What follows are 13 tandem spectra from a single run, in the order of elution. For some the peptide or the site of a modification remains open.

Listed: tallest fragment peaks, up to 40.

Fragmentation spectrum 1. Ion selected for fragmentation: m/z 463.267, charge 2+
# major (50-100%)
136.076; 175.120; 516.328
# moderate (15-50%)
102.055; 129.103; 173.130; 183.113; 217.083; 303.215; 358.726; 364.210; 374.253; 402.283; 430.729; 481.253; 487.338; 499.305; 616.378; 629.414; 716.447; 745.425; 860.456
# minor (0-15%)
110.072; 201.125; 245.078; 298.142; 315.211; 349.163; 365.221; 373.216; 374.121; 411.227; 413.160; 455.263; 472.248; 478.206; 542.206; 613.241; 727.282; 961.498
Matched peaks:
175.120: y1
472.248: y4
201.125: b2
183.113: b2-H2O
173.130: a2
102.055: Imm-E
Candidate: TVRPAPER (confidence 0.35)
Probable second peptide in the scan: M(+15.99)QHEANYTDEELAKR/4 at m/z 463.47, with y2 303.215, y3 374.253, b3 413.160, y4 487.338, b4 542.206, b5 613.241, y5 616.378, b6 727.282, y6 745.425, y8 961.498

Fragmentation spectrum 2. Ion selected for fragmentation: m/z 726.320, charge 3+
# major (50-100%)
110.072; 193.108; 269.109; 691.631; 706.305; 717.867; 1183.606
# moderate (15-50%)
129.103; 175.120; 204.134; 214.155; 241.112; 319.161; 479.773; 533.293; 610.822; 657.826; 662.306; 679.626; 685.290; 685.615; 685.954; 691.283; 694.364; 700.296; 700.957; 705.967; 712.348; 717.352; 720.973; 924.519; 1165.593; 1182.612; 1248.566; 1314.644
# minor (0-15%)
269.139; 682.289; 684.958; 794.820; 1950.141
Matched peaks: nothing assigned
Candidate: no peptide assigned

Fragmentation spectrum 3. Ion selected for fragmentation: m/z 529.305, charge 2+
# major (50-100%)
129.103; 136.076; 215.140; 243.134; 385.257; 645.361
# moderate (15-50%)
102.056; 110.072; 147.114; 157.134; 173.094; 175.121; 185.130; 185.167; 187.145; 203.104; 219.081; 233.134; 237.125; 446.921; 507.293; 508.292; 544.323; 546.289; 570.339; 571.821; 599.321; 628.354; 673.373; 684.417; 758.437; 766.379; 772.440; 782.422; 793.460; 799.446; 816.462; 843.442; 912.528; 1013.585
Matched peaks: nothing assigned
Candidate: unidentified

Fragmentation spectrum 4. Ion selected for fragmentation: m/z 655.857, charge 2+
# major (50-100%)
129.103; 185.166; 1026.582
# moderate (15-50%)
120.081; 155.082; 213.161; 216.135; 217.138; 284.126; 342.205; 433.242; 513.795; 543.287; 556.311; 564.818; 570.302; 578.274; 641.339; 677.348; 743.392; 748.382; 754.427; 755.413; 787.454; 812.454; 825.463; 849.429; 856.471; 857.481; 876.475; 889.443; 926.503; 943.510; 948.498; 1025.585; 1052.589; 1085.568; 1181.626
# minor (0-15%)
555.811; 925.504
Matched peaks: nothing assigned
Candidate: unassigned
Some peaks fit a peptide that may have been co-isolated: LVEIAEKEGAVAIAHGATGK/3 at m/z 655.37, with b2 213.161, b3 342.205, y5 433.242, y6 570.302, y7 641.339, y9 825.463, y12 1052.589, y13 1181.626

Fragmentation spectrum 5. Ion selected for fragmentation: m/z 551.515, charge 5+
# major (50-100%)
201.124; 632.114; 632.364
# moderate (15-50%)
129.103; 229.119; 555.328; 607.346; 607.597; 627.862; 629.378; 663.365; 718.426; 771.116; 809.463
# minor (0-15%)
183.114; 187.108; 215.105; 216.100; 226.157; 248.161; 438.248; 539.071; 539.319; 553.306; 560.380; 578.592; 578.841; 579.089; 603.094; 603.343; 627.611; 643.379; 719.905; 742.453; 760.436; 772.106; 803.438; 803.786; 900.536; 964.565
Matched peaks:
248.161: y2
627.862: y11++
663.365: y12++
719.905: y13++
129.103: y1-H2O
Candidate: IFFPSLKYYRLASIAEKLHLDTK (confidence 0.55)

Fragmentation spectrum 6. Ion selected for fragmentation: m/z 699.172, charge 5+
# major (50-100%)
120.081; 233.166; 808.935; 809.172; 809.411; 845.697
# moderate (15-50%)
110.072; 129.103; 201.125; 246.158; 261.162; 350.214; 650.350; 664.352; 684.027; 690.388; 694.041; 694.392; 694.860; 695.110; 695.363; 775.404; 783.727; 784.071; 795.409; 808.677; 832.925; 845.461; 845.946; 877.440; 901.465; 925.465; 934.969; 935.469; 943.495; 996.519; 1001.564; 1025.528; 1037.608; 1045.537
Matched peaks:
246.158: y2
350.214: y6++
901.465: y8
261.162: b2
925.465: b16++
1025.528: b18++
684.027: b18+++
233.166: a2
110.072: Imm-H
120.081: Imm-F
Candidate: IFASERPDYLIHHAAQISVQNSLSDPLKDAR (confidence 0.55)

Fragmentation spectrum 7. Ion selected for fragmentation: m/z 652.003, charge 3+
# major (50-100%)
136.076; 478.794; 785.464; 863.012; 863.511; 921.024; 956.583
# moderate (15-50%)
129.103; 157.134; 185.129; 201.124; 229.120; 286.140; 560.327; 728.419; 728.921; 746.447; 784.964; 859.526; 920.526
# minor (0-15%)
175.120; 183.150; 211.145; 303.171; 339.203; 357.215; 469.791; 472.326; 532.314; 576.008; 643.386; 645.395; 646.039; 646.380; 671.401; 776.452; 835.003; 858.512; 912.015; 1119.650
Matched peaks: nothing assigned
Candidate: unknown

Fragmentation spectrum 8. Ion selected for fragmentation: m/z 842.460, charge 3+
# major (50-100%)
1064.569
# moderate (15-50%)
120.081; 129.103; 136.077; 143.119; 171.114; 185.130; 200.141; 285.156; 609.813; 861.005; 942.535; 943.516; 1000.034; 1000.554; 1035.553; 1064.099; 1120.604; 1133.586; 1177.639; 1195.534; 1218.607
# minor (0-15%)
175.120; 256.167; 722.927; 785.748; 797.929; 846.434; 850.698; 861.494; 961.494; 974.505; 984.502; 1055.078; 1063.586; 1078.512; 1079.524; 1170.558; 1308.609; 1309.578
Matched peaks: nothing assigned
Candidate: unassigned

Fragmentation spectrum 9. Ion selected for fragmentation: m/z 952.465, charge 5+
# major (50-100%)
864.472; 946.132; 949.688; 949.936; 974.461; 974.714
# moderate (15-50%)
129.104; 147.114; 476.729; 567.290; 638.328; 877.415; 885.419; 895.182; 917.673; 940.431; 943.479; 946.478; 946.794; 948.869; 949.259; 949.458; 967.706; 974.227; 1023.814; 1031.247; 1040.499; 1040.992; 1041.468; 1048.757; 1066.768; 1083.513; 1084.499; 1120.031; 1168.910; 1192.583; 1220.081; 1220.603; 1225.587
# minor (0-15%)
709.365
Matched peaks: nothing assigned
Candidate: unknown

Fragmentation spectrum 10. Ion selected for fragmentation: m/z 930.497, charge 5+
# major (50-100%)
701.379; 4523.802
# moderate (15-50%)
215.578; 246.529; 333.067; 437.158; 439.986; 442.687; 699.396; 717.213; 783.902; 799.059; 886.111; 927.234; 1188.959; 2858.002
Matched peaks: nothing assigned
Candidate: not identified

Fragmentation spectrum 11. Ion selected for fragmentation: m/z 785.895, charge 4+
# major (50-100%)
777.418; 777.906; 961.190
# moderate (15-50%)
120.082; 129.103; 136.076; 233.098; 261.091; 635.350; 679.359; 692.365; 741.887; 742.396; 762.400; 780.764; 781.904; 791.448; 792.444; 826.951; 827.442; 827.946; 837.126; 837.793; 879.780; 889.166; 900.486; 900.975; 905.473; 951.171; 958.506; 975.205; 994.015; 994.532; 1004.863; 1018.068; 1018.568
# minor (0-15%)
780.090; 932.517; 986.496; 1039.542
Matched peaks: nothing assigned
Candidate: none found

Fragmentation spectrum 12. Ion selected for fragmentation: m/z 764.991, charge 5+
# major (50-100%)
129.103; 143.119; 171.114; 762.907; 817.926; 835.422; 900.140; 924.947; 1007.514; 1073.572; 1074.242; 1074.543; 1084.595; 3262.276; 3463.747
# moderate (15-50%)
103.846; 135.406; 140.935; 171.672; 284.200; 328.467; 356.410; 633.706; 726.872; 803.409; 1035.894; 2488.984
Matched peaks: nothing assigned
Candidate: none found

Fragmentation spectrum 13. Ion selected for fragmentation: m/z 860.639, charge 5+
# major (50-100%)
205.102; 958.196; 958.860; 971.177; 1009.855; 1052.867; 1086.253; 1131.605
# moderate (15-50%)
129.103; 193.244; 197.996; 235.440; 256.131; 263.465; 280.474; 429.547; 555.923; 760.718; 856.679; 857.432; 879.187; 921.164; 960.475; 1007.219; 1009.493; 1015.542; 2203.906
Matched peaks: nothing assigned
Candidate: unknown

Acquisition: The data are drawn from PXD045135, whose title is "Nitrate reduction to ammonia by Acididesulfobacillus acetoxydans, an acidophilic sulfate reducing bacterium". In terms of species, the sample is from Acididesulfobacillus acetoxydans. The sample: strain: DSM 29876; material: cells; medium: anoxic basal medium with glycerol and yeast extract; time: mid-exponential phase; treatment: nitrate as electron acceptor (20 mM nitrate). Enzymatic digestion was performed using trypsin. Note that the data were acquired on Orbitrap Exploris 480 with HCD fragmentation.